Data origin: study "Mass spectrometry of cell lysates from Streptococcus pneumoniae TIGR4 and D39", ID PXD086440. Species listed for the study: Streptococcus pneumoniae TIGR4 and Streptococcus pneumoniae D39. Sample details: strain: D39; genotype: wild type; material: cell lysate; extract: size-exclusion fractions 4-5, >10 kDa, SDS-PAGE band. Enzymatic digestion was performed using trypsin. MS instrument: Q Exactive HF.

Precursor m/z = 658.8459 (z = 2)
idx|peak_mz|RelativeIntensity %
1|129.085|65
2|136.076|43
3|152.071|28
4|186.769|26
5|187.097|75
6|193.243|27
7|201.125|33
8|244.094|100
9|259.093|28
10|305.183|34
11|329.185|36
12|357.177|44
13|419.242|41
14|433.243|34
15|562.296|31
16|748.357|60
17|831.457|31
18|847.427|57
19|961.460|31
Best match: GADLLVWEQGTK
How sure: very high, 99%
Chemical formula: C59H93N15O19; Theoretical neutral mass: 1315.6772 Da; Intensity explained: 44%; Backbone bonds with an ion: 6 of 11; Protein: Peptidase, M20/M25/M40 family protein (SPD_0152, A0A0H2ZLI6); Measured neutral mass: 1315.677 Da; Residues whose order the peaks leave open: G1-D3, W7-E8, G10-K12
Peak assignments: b3+ at 244.094, y6+ at 748.357, y7+ at 847.427, b4+ at 357.177, a4+ at 329.185, y3+ at 305.183, y4+ at 433.243